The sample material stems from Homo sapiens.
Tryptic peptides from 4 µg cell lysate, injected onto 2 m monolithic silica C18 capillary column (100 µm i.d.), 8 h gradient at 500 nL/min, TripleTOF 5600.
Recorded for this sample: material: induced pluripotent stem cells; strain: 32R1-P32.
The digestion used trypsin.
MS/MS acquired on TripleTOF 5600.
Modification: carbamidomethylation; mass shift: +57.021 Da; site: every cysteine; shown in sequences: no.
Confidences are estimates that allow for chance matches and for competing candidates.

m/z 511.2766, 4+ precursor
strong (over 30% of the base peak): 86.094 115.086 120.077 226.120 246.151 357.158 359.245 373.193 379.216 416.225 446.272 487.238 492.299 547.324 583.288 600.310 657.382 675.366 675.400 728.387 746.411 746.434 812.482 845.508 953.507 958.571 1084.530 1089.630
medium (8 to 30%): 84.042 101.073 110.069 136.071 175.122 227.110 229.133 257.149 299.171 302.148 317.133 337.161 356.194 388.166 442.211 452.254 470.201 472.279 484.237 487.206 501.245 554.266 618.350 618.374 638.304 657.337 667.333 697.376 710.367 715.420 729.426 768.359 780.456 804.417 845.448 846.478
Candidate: VAMANIQPQMLVAGATSIAR, probability 99%
Mods: none; Chemical formula: C87H152N26O26S2; Precursor error: -1.9 ppm; Explained intensity: 49%; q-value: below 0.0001
Matched peaks: 175.122 [y1]; 359.245 [y3]; 446.272 [y4]; 547.324 [y5]; 618.350 [y6]; 675.366 [y7]; 746.411 [y8]; 958.571 [y10]; 1089.630 [y11]; 302.148 [b3]; 373.193 [b4]; 487.238 [b5]; 600.310 [b6]; 728.387 [b7]; 1084.530 [b10]; 229.133 [y2-NH3]; 470.201 [b5-NH3]; 583.288 [b6-NH3]; 710.367 [b7-H2O]; 226.120 [int. QP]; 299.171 [int. ANI]; 356.194 [int. NIQ]; 357.158 [int. PQM]; 388.166 [int. AMAN]; 86.094 [immonium L/I]; 101.073 [immonium Q]